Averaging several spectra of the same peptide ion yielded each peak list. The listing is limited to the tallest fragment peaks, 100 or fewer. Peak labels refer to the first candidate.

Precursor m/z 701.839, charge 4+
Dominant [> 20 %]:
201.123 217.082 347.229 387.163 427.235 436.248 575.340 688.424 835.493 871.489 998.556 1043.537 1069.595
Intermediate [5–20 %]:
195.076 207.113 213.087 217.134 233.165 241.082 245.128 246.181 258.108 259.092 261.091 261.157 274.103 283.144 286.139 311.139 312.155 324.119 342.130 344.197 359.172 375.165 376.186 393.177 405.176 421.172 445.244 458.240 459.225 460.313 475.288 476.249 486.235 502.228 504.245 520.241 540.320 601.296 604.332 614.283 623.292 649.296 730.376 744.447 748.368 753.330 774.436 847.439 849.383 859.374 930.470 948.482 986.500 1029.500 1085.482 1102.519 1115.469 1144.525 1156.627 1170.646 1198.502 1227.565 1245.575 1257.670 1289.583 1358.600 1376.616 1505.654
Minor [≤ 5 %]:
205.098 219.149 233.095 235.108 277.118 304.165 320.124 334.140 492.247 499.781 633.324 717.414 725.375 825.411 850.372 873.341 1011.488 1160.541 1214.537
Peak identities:
835.49 → y7
998.56 → y8
688.42 → y6
575.34 → y5
217.08 → b2
347.23 → y3
1069.60 → y9
460.31 → y4
274.10 → b3
1245.58 → b12
393.18 → a4
421.17 → b4
376.19 → int. FLD
623.29 → b12(2+)
1376.62 → b13
1029.50 → b10
520.24 → b5
1144.53 → b11
1170.65 → y10
1227.57 → b12-18
246.18 → y2
614.28 → b12-18(2+)
1505.65 → b14
859.37 → b16-18(2+)
753.33 → b14(2+)
502.23 → b5-18
1358.60 → b13-18
304.17 → int. GFV
1011.49 → b10-18
499.78 → y8(2+)
633.32 → b6
320.12 → int. DGF
492.25 → a5
Sequence: TDGFVITHGTDTMEETAYFLDLTVK (prob. 99%)
Modified residues: none | Theoretical neutral mass: 2803.3262 Da | Share of listed intensity explained: 42% | Backbone bonds with an ion: 19 of 24 | Taxon: Escherichia coli | Order not shown by the fragments: T1-D2, T7-T10, V24-K25

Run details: The biological source of the sample is Escherichia coli. Fragmentation used: HCD.